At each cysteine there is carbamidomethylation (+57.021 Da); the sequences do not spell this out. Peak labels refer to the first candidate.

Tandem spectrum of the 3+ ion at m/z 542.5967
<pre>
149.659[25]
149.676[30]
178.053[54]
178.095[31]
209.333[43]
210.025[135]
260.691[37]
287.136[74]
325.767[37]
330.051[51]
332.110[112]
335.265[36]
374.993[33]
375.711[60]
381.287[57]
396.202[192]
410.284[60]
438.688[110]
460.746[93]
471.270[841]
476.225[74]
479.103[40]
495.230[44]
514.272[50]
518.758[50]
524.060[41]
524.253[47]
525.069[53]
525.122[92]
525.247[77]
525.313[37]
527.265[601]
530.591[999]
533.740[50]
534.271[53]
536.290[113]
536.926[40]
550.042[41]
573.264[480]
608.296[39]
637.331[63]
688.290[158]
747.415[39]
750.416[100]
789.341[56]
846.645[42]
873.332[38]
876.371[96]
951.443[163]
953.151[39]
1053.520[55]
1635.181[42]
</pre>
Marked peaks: 287.14 -> y5++; 375.71 -> b7++; 438.69 -> y8++; 460.75 -> b9-H2O++; 495.23 -> y9++; 524.25 -> b5+; 527.27 -> b10++; 536.93 -> p-NH3+++; 573.26 -> y5+; 637.33 -> b6+; 688.29 -> y6+; 750.42 -> b7+; 789.34 -> y7+; 876.37 -> y8+; 1053.52 -> b10+
Proposed peptides:
1. SHADLLISTDPDADR 90%
Formula: C67H108N20O27
Error: -0.6 ppm
Explained intensity: 34%
Protein's organism: Staphylococcus aureus
Order taken from the database: S1-L5, P11-R15

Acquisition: The analysed material came from Staphylococcus aureus. Live cells labelled with biotinylated probes (2 µM) or DMSO, lysed in RIPA, streptavidin enrichment, on-bead trypsin digestion, C18 cleanup; nanoLC C18 60 min gradient, Orbitrap Exploris 480 DDA Top20; Proteome Discoverer 2.5. Protein cleavage by trypsin. The data were collected using CID fragmentation.